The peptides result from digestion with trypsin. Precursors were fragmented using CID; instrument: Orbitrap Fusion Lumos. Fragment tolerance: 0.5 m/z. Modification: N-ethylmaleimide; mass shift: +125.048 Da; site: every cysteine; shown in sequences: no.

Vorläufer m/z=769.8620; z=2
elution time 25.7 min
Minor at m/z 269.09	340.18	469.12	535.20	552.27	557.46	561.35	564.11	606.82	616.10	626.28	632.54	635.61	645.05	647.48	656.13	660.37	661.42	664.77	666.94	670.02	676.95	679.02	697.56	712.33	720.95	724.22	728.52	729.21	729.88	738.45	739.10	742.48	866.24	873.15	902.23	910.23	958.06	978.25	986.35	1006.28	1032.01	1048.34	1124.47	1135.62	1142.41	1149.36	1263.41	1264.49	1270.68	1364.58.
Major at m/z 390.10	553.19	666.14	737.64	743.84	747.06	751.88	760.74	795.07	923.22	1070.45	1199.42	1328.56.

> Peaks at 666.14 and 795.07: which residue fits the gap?
Difference 128.93, in line with glutamate (E) (residue mass 129.04).

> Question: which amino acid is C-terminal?
Arginine, i.e. R.

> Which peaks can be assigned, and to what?
y3 +NTR = 390.10 | y4 +Y = 553.19 | y5 +L = 666.14 | y6 +E = 795.07 | y7 +Q = 923.22 | y8 +M(+15.99) = 1070.45 | y9 +E = 1199.42 | y10 +E = 1328.56 | y10^2 = 664.77 | b3 +PIE = 340.18 | b4 +E = 469.12 | b5 +M(+15.99) = 616.10 | b7 +QE = 873.15 | b8 +L = 986.35 | b9 +Y = 1149.36 | b10 +N = 1263.41 | b11 +T = 1364.58 | y4-H2O = 535.20 | y11-H2O^2 = 712.33 | p-H2O^2 = 760.74

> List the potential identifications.
PIEEM(+15.99)QELYNTR [99%]

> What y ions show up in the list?
y3, y4, y5, y6, y7, y8, y9 and y10.